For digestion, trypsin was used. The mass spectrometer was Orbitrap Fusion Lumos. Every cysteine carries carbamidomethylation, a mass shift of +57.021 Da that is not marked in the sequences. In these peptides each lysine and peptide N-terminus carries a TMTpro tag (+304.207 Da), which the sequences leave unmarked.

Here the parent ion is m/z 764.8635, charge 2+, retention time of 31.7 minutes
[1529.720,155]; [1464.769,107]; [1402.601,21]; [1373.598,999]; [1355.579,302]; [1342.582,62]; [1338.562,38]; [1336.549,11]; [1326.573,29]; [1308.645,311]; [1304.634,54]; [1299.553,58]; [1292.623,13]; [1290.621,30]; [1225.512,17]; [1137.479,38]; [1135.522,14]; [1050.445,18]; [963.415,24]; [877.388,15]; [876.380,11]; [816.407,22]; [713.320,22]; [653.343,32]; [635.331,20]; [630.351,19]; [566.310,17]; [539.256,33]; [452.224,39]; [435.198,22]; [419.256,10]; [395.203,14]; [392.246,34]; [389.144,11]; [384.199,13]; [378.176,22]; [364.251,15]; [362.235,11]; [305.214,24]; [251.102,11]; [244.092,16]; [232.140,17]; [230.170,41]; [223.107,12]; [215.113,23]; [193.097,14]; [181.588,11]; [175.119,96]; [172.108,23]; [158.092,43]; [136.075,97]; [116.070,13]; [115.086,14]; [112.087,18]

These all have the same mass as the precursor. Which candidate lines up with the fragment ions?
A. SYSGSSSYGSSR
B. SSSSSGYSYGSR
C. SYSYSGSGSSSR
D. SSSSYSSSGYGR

Chosen: D (SSSSYSSSGYGR). Series b and y, matched ions: 3 for A, 8 for B, 3 for C and 14 for D.

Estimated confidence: 99%
Fragment annotation:
175.119 y1 +R
232.140 y2 +G
395.203 y3 +Y
452.224 y4 +G
539.256 y5 +S
713.320 y7 +SS
876.380 y8 +Y
963.415 y9 +S
1050.445 y10 +S
1137.479 y11 +S
392.246 b1 +S
566.310 b3 +SS
653.343 b4 +S
816.407 b5 +Y
158.092 y1-NH3
215.113 y2-NH3
378.176 y3-NH3
435.198 y4-NH3
635.331 b4-H2O
364.251 a1
112.087 Imm-R-NH3
136.075 Imm-Y
305.214 cleaved tag